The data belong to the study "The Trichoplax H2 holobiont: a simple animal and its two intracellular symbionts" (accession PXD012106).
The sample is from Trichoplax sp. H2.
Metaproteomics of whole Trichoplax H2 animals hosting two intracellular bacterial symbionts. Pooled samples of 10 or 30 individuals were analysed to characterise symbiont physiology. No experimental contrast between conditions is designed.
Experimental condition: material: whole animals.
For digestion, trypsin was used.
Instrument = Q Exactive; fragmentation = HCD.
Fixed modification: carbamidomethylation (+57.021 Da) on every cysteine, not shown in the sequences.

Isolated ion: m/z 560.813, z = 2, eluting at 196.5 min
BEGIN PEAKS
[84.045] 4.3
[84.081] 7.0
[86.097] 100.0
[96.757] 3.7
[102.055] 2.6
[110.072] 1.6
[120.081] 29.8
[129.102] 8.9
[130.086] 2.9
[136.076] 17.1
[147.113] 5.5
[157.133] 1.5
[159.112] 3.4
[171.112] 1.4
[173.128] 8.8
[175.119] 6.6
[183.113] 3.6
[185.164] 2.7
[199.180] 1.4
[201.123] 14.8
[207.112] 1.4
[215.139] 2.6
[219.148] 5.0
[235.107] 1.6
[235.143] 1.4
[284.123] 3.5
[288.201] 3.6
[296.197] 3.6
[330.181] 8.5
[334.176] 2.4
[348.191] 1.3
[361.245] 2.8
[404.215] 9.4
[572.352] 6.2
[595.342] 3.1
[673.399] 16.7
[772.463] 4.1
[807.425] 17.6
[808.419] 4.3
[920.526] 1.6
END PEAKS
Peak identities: 84.08 -> K-NH3 immonium | 86.10 -> L/I immonium | 129.10 -> y1-H2O | 130.09 -> y1-NH3 | 136.08 -> Y immonium | 147.11 -> y1 | 173.13 -> a2 | 183.11 -> b2-H2O | 201.12 -> b2 | 207.11 -> AY-CO internal | 215.14 -> LT internal | 235.11 -> AY internal | 284.12 -> PDA internal | 296.20 -> b3-H2O | 348.19 -> AYL internal | 361.25 -> y3 | 404.22 -> y7^2 | 595.34 -> y5 | 807.43 -> y7
First choice: LSIPDAYLTK (very likely)
Formula: C52H85N11O16 | Theoretical neutral mass: 1119.6176 Da | Order not fixed by the main ion series: L1-S2, P4-D5, A6-Y7, L8-T9